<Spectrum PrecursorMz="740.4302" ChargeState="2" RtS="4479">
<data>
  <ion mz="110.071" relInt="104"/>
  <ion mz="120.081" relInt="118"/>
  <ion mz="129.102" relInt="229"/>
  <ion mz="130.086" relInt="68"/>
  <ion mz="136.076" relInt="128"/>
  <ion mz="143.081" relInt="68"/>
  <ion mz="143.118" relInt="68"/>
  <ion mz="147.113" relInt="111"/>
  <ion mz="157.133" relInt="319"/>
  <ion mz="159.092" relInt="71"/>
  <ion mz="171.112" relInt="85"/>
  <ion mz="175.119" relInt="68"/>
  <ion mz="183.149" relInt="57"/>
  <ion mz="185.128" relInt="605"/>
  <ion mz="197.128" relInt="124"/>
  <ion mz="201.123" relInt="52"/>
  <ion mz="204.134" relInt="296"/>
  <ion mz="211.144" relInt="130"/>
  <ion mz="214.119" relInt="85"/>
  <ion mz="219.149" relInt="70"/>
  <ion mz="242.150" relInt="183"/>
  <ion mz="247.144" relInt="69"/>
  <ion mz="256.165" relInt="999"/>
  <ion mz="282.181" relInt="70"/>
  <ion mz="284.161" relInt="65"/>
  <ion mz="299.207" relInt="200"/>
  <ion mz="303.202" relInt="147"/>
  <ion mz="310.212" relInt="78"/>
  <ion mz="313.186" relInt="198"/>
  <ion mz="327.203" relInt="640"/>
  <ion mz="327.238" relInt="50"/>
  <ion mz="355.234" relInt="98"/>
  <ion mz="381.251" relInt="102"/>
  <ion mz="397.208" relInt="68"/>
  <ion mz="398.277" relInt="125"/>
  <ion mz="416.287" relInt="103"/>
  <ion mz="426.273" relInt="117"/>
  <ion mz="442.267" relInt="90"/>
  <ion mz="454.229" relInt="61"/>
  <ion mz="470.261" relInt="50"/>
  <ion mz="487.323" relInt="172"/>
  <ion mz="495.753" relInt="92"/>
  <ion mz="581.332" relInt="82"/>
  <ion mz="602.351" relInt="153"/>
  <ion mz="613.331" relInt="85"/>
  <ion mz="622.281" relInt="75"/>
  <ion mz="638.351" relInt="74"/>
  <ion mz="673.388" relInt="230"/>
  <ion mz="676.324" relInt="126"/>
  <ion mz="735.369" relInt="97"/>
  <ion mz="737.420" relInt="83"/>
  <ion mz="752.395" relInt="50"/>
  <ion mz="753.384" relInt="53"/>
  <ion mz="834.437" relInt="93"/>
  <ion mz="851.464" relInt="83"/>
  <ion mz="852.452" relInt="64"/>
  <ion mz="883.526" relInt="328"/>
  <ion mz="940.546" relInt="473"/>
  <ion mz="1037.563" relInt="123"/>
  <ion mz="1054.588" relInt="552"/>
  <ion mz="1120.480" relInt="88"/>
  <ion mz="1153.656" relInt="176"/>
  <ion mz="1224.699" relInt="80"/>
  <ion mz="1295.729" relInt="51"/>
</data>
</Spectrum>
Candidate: ALAAVNGPIADALVGK
Assignment confidence: 99%
Also possible: none found
Modified residues: none; Formula: C66H114N18O20; Monoisotopic mass: 1478.8457 Da; Bonds covered: 13 of 15; Organism: Vibrio cholerae; Observed mass: 1478.846 Da
What each peak is: 147.113 = y1, 204.134 = y2, 303.202 = y3, 416.287 = y4, 487.323 = y5, 602.351 = y6, 673.388 = y7, 883.526 = y9, 442.267 = y9^2, 940.546 = y10, 1054.588 = y11, 1153.656 = y12, 1224.699 = y13, 1295.729 = y14, 185.128 = b2, 256.165 = b3, 327.203 = b4, 426.273 = b5, 129.102 = y1-H2O, 130.086 = y1-NH3, 398.277 = y4-H2O, 1037.563 = y11-NH3, 157.133 = a2, 299.207 = a4, 143.081 = AA internal, 143.118 = AV-CO internal, 171.112 = AV internal, 183.149 = PI-CO internal, 211.144 = PI internal, 214.119 = VN internal, 242.150 = AAV internal, 282.181 = PIA internal, 355.234 = LAAV internal, 397.208 = PIAD internal, 581.332 = PIADAL internal

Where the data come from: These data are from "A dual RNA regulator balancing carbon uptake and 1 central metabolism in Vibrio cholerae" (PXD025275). The sample comes from Vibrio cholerae O1 biovar El Tor str. N16961. Conditions of this sample: material: cell lysate immunoprecipitate; genotype: wild type with empty vector control; treatment: anti-FLAG pull-down; medium: LB; time: mid-log phase. The peptides result from digestion with trypsin. Instrument = Q Exactive Plus; fragmentation = HCD.